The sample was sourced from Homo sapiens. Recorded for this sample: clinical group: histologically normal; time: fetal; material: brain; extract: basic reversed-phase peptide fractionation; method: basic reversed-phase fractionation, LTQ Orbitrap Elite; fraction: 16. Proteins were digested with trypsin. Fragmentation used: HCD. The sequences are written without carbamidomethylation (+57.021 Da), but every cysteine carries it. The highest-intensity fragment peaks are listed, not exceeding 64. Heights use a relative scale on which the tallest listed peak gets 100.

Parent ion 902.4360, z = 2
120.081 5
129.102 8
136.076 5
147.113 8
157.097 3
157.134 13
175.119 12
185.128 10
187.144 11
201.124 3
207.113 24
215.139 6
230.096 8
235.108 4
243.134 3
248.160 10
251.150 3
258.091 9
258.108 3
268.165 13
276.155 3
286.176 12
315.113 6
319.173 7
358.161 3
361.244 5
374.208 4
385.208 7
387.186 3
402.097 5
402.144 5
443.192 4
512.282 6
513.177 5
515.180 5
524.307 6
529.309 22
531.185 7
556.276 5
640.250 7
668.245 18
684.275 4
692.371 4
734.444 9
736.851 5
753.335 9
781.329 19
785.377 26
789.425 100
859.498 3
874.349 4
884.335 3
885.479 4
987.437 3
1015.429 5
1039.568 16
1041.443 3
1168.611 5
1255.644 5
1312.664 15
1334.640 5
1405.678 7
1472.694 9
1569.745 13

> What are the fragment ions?
120.081,F immonium
136.076,Y immonium
175.119,y1
207.113,a2
230.096,int. PC-CO
235.108,b2
251.150,int. HL
258.091,int. PC
268.165,int. PLG
315.113,int. PCG
319.173,y3
374.208,int. LPY
402.144,int. PCGS
512.282,y5-NH3
529.309,y5
531.185,int. PCGSE
668.245,int. PCGSEH
692.371,y6
736.851,y13 2+
785.377,y14 2+
789.425,y7
884.335,b8-H2O
885.479,y8-NH3
987.437,a9
1015.429,b9
1039.568,y9
1168.611,y10
1255.644,y11
1312.664,y12
1472.694,y13
1569.745,y14

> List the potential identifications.
SFPCGSEHLPYPLGSR, strong